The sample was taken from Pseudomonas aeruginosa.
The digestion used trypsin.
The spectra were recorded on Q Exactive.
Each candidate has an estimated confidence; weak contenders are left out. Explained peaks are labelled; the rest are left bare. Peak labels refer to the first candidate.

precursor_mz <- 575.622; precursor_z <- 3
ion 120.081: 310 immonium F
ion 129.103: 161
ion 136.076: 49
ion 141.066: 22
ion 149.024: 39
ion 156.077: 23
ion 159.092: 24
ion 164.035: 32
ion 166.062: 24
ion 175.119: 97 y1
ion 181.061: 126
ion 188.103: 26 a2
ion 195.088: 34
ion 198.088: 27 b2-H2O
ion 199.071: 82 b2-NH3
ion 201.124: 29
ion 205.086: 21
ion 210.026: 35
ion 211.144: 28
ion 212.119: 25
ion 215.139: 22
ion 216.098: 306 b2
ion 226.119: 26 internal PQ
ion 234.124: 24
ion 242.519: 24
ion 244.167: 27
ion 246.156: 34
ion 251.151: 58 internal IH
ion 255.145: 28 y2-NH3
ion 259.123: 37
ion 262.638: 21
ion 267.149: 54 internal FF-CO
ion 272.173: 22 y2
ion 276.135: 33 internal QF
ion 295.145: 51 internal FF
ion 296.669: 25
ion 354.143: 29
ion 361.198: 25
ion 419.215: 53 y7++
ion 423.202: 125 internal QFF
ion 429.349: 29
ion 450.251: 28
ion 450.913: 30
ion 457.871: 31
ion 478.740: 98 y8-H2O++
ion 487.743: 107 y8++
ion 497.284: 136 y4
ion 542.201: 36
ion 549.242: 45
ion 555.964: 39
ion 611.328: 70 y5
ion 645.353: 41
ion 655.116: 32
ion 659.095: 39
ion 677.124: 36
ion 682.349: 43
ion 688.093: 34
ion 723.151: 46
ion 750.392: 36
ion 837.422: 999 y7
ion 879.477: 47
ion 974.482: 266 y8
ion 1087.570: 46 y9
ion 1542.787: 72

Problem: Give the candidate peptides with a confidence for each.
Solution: SQFFQIHPENPQPR
Certainty: secure
Not ruled out: -

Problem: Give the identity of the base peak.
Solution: That peak, m/z 837.422, is y7: the last 7 residues (PENPQPR), charge 1+.

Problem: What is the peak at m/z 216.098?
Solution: For m/z 216.098, the assignment is b2: the first 2 residues (SQ), charge 1+.

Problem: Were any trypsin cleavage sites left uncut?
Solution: No, none.

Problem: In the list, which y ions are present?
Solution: y1, y2, y4, y5, y7, y8 and y9.